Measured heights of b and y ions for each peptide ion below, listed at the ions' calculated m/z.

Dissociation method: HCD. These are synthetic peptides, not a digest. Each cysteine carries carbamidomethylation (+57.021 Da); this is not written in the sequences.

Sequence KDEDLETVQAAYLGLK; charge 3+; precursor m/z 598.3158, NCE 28
mz=147.113 | I=10 | annotation=y1
mz=244.129 | I=3 | annotation=b2
mz=260.197 | I=5 | annotation=y2
mz=297.186 | I=2 | annotation=y5^2+
mz=301.145 | I=1 | annotation=b5^2+
mz=317.218 | I=29 | annotation=y3
mz=332.705 | I=3 | annotation=y6^2+
mz=365.666 | I=4 | annotation=b6^2+
mz=368.224 | I=4 | annotation=y7^2+
mz=373.172 | I=4 | annotation=b3
mz=416.190 | I=19 | annotation=b7^2+
mz=430.302 | I=23 | annotation=y4
mz=432.253 | I=12 | annotation=y8^2+
mz=465.724 | I=6 | annotation=b8^2+
mz=481.787 | I=5 | annotation=y9^2+
mz=488.199 | I=10 | annotation=b4
mz=529.754 | I=7 | annotation=b9^2+
mz=532.311 | I=2 | annotation=y10^2+
mz=565.272 | I=11 | annotation=b10^2+
mz=593.366 | I=31 | annotation=y5
mz=600.791 | I=1 | annotation=b11^2+
mz=601.283 | I=22 | annotation=b5
mz=664.403 | I=58 | annotation=y6
mz=730.325 | I=39 | annotation=b6
mz=735.440 | I=100 | annotation=y7
mz=831.373 | I=69 | annotation=b7
mz=863.499 | I=86 | annotation=y8
mz=930.441 | I=31 | annotation=b8
mz=962.567 | I=6 | annotation=y9
mz=1058.500 | I=5 | annotation=b9
mz=1063.615 | I=3 | annotation=y10
mz=1129.537 | I=1 | annotation=b10
mz=1200.574 | I=2 | annotation=b11

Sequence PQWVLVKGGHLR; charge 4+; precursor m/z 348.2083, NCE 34
mz=175.119 | I=27 | annotation=y1
mz=213.135 | I=12 | annotation=y3^2+
mz=226.119 | I=72 | annotation=b2
mz=241.645 | I=5 | annotation=y4^2+
mz=256.161 | I=1 | annotation=y7^3+
mz=270.156 | I=12 | annotation=y5^2+
mz=288.203 | I=22 | annotation=y2
mz=293.856 | I=1 | annotation=y8^3+
mz=326.878 | I=1 | annotation=y9^3+
mz=334.204 | I=46 | annotation=y6^2+
mz=368.210 | I=1 | annotation=b10^3+
mz=383.738 | I=10 | annotation=y7^2+
mz=412.198 | I=35 | annotation=b3
mz=425.262 | I=5 | annotation=y3
mz=426.261 | I=1 | annotation=b7^2+
mz=440.280 | I=5 | annotation=y8^2+
mz=454.771 | I=1 | annotation=b8^2+
mz=482.283 | I=11 | annotation=y4
mz=483.282 | I=7 | annotation=b9^2+
mz=489.814 | I=2 | annotation=y9^2+
mz=511.266 | I=14 | annotation=b4
mz=539.305 | I=100 | annotation=y5
mz=608.353 | I=1 | annotation=b11^2+
mz=624.350 | I=1 | annotation=b5
mz=667.400 | I=28 | annotation=y6
mz=766.468 | I=7 | annotation=y7
mz=879.552 | I=1 | annotation=y8

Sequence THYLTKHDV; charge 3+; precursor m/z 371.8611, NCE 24
mz=118.086 | I=21 | annotation=y1
mz=233.113 | I=19 | annotation=y2
mz=239.114 | I=84 | annotation=b2
mz=249.637 | I=2 | annotation=y4^2+
mz=300.161 | I=6 | annotation=y5^2+
mz=356.703 | I=9 | annotation=y6^2+
mz=370.172 | I=26 | annotation=y3
mz=402.177 | I=40 | annotation=b3
mz=438.235 | I=61 | annotation=y7^2+
mz=441.235 | I=18 | annotation=b7^2+
mz=498.267 | I=25 | annotation=y4
mz=498.749 | I=100 | annotation=b8^2+
mz=506.764 | I=89 | annotation=y8^2+
mz=515.261 | I=18 | annotation=b4
mz=599.315 | I=35 | annotation=y5
mz=616.309 | I=5 | annotation=b5
mz=712.399 | I=12 | annotation=y6
mz=744.404 | I=8 | annotation=b6
mz=875.462 | I=7 | annotation=y7

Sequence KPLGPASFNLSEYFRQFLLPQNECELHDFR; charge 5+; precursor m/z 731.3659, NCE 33
mz=175.119 | I=11 | annotation=y1
mz=219.111 | I=3 | annotation=y3^2+
mz=226.155 | I=7 | annotation=b2
mz=287.640 | I=6 | annotation=y4^2+
mz=322.187 | I=82 | annotation=y2
mz=339.239 | I=9 | annotation=b3
mz=344.182 | I=5 | annotation=y5^2+
mz=396.261 | I=9 | annotation=b4
mz=399.729 | I=2 | annotation=b8^2+
mz=408.704 | I=1 | annotation=y6^2+
mz=437.214 | I=16 | annotation=y3
mz=456.751 | I=8 | annotation=b9^2+
mz=482.214 | I=38 | annotation=y11^3+
mz=488.719 | I=4 | annotation=y7^2+
mz=513.293 | I=10 | annotation=b10^2+
mz=519.909 | I=2 | annotation=y12^3+
mz=553.240 | I=3 | annotation=y8^2+
mz=556.809 | I=4 | annotation=b11^2+
mz=564.350 | I=13 | annotation=b6
mz=574.273 | I=24 | annotation=y4
mz=610.262 | I=15 | annotation=y9^2+
mz=612.653 | I=2 | annotation=b16^3+
mz=621.330 | I=2 | annotation=b12^2+
mz=651.382 | I=25 | annotation=b7
mz=674.291 | I=7 | annotation=y10^2+
mz=687.357 | I=14 | annotation=y5
mz=699.370 | I=2 | annotation=b18^3+
mz=722.817 | I=100 | annotation=y11^2+
mz=750.369 | I=5 | annotation=y17^3+
mz=779.359 | I=9 | annotation=y12^2+
mz=798.451 | I=15 | annotation=b8
mz=804.723 | I=4 | annotation=y18^3+
mz=816.400 | I=11 | annotation=y6
mz=847.737 | I=3 | annotation=y19^3+
mz=854.446 | I=4 | annotation=b15^2+
mz=876.748 | I=8 | annotation=y20^3+
mz=912.494 | I=24 | annotation=b9
mz=914.443 | I=6 | annotation=y21^3+
mz=918.476 | I=15 | annotation=b16^2+
mz=976.431 | I=14 | annotation=y7
mz=992.010 | I=14 | annotation=b17^2+
mz=1025.578 | I=5 | annotation=b10
mz=1048.552 | I=19 | annotation=b18^2+
mz=1105.094 | I=6 | annotation=b19^2+
mz=1206.581 | I=3 | annotation=y18^2+
mz=1219.516 | I=17 | annotation=y9
mz=1347.575 | I=4 | annotation=y10
mz=1444.627 | I=17 | annotation=y11

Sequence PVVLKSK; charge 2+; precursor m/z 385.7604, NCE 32
mz=147.113 | I=25 | annotation=y1
mz=197.128 | I=83 | annotation=b2
mz=234.145 | I=54 | annotation=y2
mz=296.197 | I=26 | annotation=b3
mz=337.234 | I=3 | annotation=y6^2+
mz=362.240 | I=57 | annotation=y3
mz=409.281 | I=4 | annotation=b4
mz=475.324 | I=47 | annotation=y4
mz=537.376 | I=1 | annotation=b5
mz=574.392 | I=100 | annotation=y5
mz=673.461 | I=52 | annotation=y6

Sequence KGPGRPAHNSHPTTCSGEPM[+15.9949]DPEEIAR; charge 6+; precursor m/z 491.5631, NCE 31
mz=175.119 | I=64 | annotation=y1
mz=186.124 | I=6 | annotation=b2
mz=246.156 | I=51 | annotation=y2
mz=357.693 | I=21 | annotation=y6^2+
mz=359.240 | I=68 | annotation=y3
mz=446.566 | I=21 | annotation=b13^3+
mz=480.248 | I=26 | annotation=b14^3+
mz=488.283 | I=87 | annotation=y4
mz=533.592 | I=19 | annotation=b15^3+
mz=537.250 | I=100 | annotation=y9^2+
mz=570.294 | I=79 | annotation=b11^2+
mz=581.609 | I=23 | annotation=b17^3+
mz=617.325 | I=10 | annotation=y5
mz=624.624 | I=31 | annotation=b18^3+
mz=669.345 | I=9 | annotation=b13^2+
mz=677.291 | I=9 | annotation=y18^3+
mz=714.378 | I=91 | annotation=y6
mz=719.869 | I=8 | annotation=b14^2+
mz=829.405 | I=34 | annotation=y7
mz=871.911 | I=19 | annotation=b17^2+
mz=936.432 | I=24 | annotation=b18^2+

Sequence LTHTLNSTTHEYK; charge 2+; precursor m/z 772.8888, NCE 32
mz=147.113 | I=9 | annotation=y1
mz=215.139 | I=6 | annotation=b2
mz=310.176 | I=43 | annotation=y2
mz=352.198 | I=41 | annotation=b3
mz=439.219 | I=14 | annotation=y3
mz=453.246 | I=28 | annotation=b4
mz=553.783 | I=8 | annotation=b10^2+
mz=566.330 | I=7 | annotation=b5
mz=576.278 | I=21 | annotation=y4
mz=597.293 | I=5 | annotation=y10^2+
mz=618.304 | I=24 | annotation=b11^2+
mz=665.823 | I=100 | annotation=y11^2+
mz=677.325 | I=12 | annotation=y5
mz=680.373 | I=4 | annotation=b6
mz=699.836 | I=11 | annotation=b12^2+
mz=716.347 | I=26 | annotation=y12^2+
mz=767.405 | I=3 | annotation=b7
mz=778.373 | I=10 | annotation=y6
mz=865.405 | I=21 | annotation=y7
mz=969.500 | I=3 | annotation=b9
mz=979.448 | I=47 | annotation=y8
mz=1092.532 | I=61 | annotation=y9
mz=1106.559 | I=3 | annotation=b10
mz=1193.580 | I=74 | annotation=y10
mz=1235.601 | I=10 | annotation=b11
mz=1330.639 | I=11 | annotation=y11

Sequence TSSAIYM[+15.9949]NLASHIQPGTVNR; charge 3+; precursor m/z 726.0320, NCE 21
mz=189.087 | I=14 | annotation=b2
mz=276.119 | I=3 | annotation=b3
mz=322.180 | I=5 | annotation=y6^2+
mz=347.156 | I=22 | annotation=b4
mz=460.240 | I=23 | annotation=b5
mz=511.281 | I=3 | annotation=y9^2+
mz=554.797 | I=6 | annotation=y10^2+
mz=590.315 | I=13 | annotation=y11^2+
mz=623.304 | I=4 | annotation=b6
mz=643.352 | I=30 | annotation=y6
mz=646.857 | I=4 | annotation=y12^2+
mz=703.343 | I=2 | annotation=b13^2+
mz=703.879 | I=16 | annotation=y13^2+
mz=767.372 | I=14 | annotation=b14^2+
mz=771.411 | I=7 | annotation=y7
mz=777.396 | I=26 | annotation=y14^2+
mz=858.928 | I=100 | annotation=y15^2+
mz=915.470 | I=31 | annotation=y16^2+
mz=950.989 | I=13 | annotation=y17^2+
mz=994.505 | I=20 | annotation=y18^2+
mz=997.466 | I=2 | annotation=b9